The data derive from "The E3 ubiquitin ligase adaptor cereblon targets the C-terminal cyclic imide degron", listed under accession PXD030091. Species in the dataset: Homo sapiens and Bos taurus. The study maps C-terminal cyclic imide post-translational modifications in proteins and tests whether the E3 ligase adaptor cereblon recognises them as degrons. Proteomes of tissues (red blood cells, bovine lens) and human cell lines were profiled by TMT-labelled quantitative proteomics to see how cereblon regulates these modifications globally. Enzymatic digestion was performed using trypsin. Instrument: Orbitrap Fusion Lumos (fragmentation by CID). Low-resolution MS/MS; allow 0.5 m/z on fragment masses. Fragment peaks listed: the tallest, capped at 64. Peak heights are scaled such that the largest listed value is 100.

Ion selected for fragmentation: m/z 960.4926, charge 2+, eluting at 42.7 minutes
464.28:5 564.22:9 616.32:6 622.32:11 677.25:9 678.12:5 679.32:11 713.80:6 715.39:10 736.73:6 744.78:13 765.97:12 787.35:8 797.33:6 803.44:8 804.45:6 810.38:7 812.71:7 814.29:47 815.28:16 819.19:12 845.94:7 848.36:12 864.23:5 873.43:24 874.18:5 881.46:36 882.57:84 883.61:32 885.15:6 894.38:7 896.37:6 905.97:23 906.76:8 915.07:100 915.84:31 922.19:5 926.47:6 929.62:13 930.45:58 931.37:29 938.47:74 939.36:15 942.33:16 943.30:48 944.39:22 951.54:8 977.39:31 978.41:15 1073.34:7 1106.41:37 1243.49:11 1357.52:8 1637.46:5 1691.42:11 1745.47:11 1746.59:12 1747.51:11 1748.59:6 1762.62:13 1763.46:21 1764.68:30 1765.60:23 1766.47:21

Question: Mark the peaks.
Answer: y4 (564.22); y5 (677.25); y6 (814.29); y7 (943.30); y9++ (715.39); y10++ (765.97); b3 (848.36); b4 (977.39); b5 (1106.41); b6 (1243.49); b6++ (622.32); b10++ (873.43); y6-NH3 (797.33); y7-NH3 (926.47); parent-H2O++ (951.54); y5 isotope (678.12); y6 isotope (815.28); y7 isotope (944.39); b4 isotope (978.41)

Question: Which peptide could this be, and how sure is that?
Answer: {"(tmt)-C(cam)TK(tmt)EEHLC(cam)TQR": "99%"}

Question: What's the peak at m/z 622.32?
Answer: The peak at m/z 622.32 is b6++: the first 6 residues (CTKEEH), charge 2+.

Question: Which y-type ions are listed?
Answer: y4, y5, y6, y7, y9 and y10.

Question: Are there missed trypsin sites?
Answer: 1 in total, after K3.